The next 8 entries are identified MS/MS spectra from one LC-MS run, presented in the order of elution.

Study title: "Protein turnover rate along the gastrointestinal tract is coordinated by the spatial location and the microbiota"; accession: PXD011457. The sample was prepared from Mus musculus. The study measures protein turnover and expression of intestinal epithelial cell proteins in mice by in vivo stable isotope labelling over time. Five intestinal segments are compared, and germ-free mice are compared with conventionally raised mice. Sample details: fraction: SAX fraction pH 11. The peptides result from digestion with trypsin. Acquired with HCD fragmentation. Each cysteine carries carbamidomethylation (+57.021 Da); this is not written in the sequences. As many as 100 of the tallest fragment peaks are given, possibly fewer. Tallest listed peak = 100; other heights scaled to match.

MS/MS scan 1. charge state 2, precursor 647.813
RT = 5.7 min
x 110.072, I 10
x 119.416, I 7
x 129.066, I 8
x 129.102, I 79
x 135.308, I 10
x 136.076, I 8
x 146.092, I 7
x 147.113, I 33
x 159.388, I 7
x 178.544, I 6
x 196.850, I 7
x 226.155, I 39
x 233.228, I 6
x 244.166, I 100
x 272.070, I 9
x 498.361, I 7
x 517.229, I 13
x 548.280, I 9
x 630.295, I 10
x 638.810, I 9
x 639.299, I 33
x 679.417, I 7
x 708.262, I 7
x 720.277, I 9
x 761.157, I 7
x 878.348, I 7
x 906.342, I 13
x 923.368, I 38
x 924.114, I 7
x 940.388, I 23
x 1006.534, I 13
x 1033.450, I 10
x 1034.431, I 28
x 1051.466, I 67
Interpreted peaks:
147.113	y1 +K
244.166	y2 +P
1006.534	y8
923.368	b7
1051.466	b8 +K
129.102	y1-H2O
226.155	y2-H2O
272.070	b2-NH3
720.277	b5-NH3
906.342	b7-NH3
1033.450	b8-H2O
1034.431	b8-NH3
517.229	b8-H2O²⁺
638.810	p-H2O²⁺
639.299	p-NH3²⁺
136.076	imm Y
Peptide call: QCYERGEKPK (0.90)
Chemical formula: C54H87N17O18S
Calculated monoisotopic mass: 1293.6136 Da
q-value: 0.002
From protein: Cytoplasmic dynein 1 heavy chain 1 (Dync1h1, Q9JHU4)
Protein's organism: Mus musculus
Neutral mass: 1293.611 Da

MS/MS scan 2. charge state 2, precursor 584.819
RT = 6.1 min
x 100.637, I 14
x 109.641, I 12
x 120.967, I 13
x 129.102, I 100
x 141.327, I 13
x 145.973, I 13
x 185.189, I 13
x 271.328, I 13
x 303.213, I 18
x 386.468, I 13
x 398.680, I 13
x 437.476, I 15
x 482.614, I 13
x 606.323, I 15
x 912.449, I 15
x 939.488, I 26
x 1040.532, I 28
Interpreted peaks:
303.213	y2 +RK
606.323	y5 +TSD
939.488	y8 +GIY
1040.532	y9 +T
129.102	y1-H2O
Peptide call: KTGIYTSDRK (0.90)
Chemical formula: C50H85N15O17
Calculated monoisotopic mass: 1167.6248 Da
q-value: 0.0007
From protein: Large ribosomal subunit protein mL41 (Mrpl41, Q9CQN7)
Protein's organism: Mus musculus
Neutral mass: 1167.623 Da

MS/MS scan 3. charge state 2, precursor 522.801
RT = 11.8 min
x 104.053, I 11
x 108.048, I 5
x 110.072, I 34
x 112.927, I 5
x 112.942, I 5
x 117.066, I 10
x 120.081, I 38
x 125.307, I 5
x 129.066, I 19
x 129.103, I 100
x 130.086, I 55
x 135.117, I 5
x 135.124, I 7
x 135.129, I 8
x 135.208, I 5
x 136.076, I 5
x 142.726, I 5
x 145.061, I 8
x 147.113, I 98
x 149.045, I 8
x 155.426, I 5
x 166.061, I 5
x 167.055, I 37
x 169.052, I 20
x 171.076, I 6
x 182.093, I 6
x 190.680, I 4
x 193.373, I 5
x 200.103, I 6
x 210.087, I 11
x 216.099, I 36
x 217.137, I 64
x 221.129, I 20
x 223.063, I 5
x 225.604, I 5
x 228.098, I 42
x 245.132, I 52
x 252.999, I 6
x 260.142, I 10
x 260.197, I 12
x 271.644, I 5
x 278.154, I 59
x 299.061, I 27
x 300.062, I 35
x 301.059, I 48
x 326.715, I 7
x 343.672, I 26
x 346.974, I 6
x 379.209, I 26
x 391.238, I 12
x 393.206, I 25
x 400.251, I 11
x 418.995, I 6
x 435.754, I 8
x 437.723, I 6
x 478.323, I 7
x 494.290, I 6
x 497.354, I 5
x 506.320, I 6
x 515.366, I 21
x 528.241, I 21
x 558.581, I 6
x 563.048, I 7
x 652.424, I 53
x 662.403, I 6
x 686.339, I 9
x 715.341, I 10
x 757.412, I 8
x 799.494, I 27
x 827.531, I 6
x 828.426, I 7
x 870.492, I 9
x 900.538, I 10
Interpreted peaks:
147.113	y1 +K
260.197	y2 +I
515.366	y4 +RV
652.424	y5 +H
326.715	y5²⁺
799.494	y6 +F
400.251	y6²⁺
900.538	y7 +T
494.290	y8²⁺ +S
145.061	b2 +GS
686.339	b6
343.672	b6²⁺
393.206	b7²⁺ +V
129.103	y1-H2O
130.086	y1-NH3
497.354	y4-H2O
228.098	b3-H2O
117.066	a2
506.320	int(HRVI)
110.072	imm H
120.081	imm F
Peptide call: GSTFHRVIK (0.99)
Chemical formula: C47H77N15O12
Calculated monoisotopic mass: 1043.5876 Da
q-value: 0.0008
Neutral mass: 1043.587 Da

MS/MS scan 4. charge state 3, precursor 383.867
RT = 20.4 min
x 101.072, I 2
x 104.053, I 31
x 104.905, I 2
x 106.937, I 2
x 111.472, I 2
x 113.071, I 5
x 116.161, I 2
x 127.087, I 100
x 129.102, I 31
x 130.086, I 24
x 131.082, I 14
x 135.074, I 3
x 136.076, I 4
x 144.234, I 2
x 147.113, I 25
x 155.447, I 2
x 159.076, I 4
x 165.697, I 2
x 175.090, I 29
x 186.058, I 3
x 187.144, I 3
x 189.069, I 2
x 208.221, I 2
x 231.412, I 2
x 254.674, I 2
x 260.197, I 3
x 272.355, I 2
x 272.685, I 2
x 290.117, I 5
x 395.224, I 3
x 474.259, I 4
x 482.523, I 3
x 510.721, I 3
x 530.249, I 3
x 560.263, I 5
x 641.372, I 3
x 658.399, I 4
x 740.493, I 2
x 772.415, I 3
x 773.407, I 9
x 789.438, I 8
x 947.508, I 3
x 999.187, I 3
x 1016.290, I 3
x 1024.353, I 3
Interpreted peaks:
147.113	y1 +K
260.197	y2 +L
272.685	y4²⁺ +RQ
658.399	y5 +N
789.438	y6 +M
395.224	y6²⁺
947.508	y8 +GT
474.259	y8²⁺
129.102	y1-H2O
130.086	y1-NH3
641.372	y5-NH3
772.415	y6-NH3
175.090	a2
290.117	int(MGT)
530.249	int(MNRQ)
101.072	imm Q
104.053	imm M
Peptide call: AMGTMNRQLK (0.99)
Chemical formula: C46H84N16O14S2
Calculated monoisotopic mass: 1148.5794 Da
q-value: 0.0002
From protein: Charged multivesicular body protein 2a (Chmp2a, Q9DB34)
Protein's organism: Mus musculus
Neutral mass: 1148.579 Da

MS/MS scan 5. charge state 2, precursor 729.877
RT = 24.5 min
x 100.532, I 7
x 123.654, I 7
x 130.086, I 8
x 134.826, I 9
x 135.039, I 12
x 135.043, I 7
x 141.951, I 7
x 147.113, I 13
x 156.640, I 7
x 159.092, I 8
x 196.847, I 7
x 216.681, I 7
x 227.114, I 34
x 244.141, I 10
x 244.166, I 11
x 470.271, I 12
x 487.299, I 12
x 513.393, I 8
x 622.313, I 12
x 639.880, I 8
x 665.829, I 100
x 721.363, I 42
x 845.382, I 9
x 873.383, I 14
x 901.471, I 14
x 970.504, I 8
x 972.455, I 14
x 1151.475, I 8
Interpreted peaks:
147.113	y1 +K
487.299	y4 +PRS
901.471	y8
244.141	b2 +SR
873.383	b7
972.455	b8 +V
130.086	y1-NH3
470.271	y4-NH3
227.114	b2-NH3
721.363	p-NH3²⁺
159.092	imm W
Peptide call: SRWQGEEVPRSK (0.90)
Chemical formula: C62H99N21O20
Calculated monoisotopic mass: 1457.7375 Da
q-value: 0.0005
From protein: LIM domain and actin-binding protein 1 (Lima1, Q9ERG0)
Protein's organism: Mus musculus
Neutral mass: 1457.739 Da

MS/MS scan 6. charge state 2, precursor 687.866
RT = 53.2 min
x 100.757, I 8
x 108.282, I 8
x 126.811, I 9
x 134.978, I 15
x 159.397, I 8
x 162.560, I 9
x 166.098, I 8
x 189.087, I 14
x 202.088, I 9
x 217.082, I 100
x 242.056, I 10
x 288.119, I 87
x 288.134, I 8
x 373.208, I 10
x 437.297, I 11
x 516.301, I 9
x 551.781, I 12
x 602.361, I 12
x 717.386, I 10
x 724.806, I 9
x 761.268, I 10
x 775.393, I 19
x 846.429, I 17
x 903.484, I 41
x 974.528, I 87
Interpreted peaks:
602.361	y5
717.386	y6 +D
903.484	y8 +SV
974.528	y9 +A
217.082	b2 +SE
288.119	b3 +A
189.087	a2
Peptide call: SEAIASVDDAIRK (0.99)
Chemical formula: C57H99N17O22
Calculated monoisotopic mass: 1373.7151 Da
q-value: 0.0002
From protein: Epidermal growth factor receptor kinase substrate 8-like protein 2 (Eps8l2, Q99K30)
Protein's organism: Mus musculus
Neutral mass: 1373.717 Da

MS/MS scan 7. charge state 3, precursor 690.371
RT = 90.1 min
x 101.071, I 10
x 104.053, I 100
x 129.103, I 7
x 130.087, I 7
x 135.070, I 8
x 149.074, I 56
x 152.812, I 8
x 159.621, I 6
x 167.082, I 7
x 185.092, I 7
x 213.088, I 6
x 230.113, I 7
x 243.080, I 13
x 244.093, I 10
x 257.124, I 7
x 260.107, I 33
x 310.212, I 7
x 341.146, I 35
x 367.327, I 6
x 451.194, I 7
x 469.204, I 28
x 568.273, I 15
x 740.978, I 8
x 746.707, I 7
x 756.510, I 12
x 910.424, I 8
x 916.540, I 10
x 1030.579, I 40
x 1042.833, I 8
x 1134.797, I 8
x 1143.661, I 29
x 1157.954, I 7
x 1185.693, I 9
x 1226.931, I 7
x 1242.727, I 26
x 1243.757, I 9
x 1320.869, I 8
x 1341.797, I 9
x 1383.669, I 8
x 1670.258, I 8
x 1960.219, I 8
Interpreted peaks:
756.510	y7
916.540	y8 +C
1030.579	y9 +N
1143.661	y10 +I
1242.727	y11 +V
1341.797	y12 +V
260.107	b2 +MQ
129.103	y1-H2O
130.087	y1-NH3
243.080	b2-NH3
185.092	int(PD-CO)
213.088	int(PD)
244.093	int(DQ)
257.124	int(QQ)
341.146	int(QPD)
469.204	int(QPDQ)
568.273	int(PDQQV)
101.071	imm Q
104.053	imm M
Peptide call: MQPDQQVVINCAIIRGVK (0.90)
Chemical formula: C88H153N27O26S2
Calculated monoisotopic mass: 2068.0922 Da
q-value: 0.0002
From protein: Vasodilator-stimulated phosphoprotein (Vasp, P70460)
Protein's organism: Mus musculus
Neutral mass: 2068.091 Da

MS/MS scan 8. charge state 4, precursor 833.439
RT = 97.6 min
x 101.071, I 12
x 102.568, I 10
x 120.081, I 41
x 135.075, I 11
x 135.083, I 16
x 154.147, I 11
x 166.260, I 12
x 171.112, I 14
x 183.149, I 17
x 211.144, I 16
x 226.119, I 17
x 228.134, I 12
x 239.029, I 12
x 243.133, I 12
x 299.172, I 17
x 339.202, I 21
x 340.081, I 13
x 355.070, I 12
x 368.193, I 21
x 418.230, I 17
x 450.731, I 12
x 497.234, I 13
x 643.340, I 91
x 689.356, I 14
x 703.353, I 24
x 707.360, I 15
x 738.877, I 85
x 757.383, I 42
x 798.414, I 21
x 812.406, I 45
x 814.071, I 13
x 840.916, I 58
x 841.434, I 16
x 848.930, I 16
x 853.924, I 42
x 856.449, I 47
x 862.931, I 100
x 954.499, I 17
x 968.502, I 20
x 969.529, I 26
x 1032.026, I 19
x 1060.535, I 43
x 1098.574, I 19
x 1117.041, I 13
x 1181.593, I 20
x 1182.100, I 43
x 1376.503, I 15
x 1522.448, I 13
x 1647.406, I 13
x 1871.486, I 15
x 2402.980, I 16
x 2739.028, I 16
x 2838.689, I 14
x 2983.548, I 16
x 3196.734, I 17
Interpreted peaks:
418.230	y4
643.340	y6 +PQ
757.383	y7 +N
856.449	y8 +V
969.529	y9 +I
1098.574	y10 +E
703.353	b14²⁺
738.877	b15²⁺ +A
812.406	b16²⁺ +F
862.931	b17²⁺ +T
1032.026	b20²⁺ +PLQ
1060.535	b21²⁺ +G
707.360	b21³⁺
1181.593	b23²⁺ +LE
798.414	b7-H2O
853.924	b17-H2O²⁺
171.112	int(VA)
183.149	int(PL-CO)
211.144	int(PL)
226.119	int(PQ)
243.133	int(LE)
299.172	int(LQG)
339.202	int(PLQ)
368.193	int(PQAA)
497.234	int(PQAAE)
101.071	imm Q
120.081	imm F
1182.100	b23²⁺ 13C
Peptide call: STIRDRSSGTASSVAFTPLQGLEIVNPQAAEK (0.90)
Chemical formula: C142H236N42O50
Calculated monoisotopic mass: 3329.7215 Da
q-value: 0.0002
From protein: U4/U6 small nuclear ribonucleoprotein Prp31 (Prpf31, Q8CCF0)
Protein's organism: Mus musculus
Neutral mass: 3329.727 Da